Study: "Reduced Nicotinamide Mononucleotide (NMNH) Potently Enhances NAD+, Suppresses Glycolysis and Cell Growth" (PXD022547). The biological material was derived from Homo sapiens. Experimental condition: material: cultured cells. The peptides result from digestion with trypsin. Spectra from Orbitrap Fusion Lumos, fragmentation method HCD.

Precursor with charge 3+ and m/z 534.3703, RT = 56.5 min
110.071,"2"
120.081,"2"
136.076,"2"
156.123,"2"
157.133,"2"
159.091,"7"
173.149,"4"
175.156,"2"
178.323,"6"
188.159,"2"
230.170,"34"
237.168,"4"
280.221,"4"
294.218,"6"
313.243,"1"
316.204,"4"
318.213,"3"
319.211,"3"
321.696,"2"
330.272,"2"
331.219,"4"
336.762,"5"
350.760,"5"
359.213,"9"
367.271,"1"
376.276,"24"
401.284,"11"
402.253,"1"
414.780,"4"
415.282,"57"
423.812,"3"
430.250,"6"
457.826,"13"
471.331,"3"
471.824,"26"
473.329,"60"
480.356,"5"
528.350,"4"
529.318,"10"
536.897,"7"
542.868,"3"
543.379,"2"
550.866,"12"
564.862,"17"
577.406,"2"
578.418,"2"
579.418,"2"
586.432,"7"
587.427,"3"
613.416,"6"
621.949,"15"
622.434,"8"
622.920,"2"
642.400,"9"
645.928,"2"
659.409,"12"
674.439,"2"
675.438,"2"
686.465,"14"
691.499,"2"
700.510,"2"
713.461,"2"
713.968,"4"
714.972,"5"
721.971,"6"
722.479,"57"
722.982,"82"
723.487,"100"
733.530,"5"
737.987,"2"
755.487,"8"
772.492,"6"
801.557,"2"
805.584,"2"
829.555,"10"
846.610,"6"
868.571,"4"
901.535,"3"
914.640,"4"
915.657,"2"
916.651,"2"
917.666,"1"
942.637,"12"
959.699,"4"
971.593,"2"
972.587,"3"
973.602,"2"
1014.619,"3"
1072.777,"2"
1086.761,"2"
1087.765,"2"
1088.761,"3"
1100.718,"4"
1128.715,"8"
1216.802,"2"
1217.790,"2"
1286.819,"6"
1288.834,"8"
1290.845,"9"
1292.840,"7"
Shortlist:
1. [TMT6plex]-EAVLLLK[TMT6plex]K[TMT6plex]	99%
Modified residues: a TMT 6/10/11-plex tag on the N-terminus, a TMT 6/10/11-plex tag on K7 and a TMT 6/10/11-plex tag on K8 | Chemical formula: C67[13C]12H140N13[15N]3O17 | Calculated monoisotopic mass: 1600.0896 Da | Precursor error: -0.3 ppm | Explained intensity: 20% | Bond coverage: 7 of 7 | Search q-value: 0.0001 | Protein's organism: Homo sapiens | Observed mass: 1600.089 Da
Labelled peaks: tag ion (230.17) | a1 (331.22) | b1 (359.21) | y2^2+ (367.27) | y1 (376.28) | a2 (402.25) | y3^2+ (423.81) | b2 (430.25) | y4^2+ (480.36) | b3 (529.32) | y5^2+ (536.90) | y6^2+ (586.43) | b7^2+ (613.42) | y7^2+ (621.95) | b4 (642.40) | y2 (733.53) | b5 (755.49) | y3 (846.61) | b6 (868.57) | y4 (959.70) | y5 (1072.78)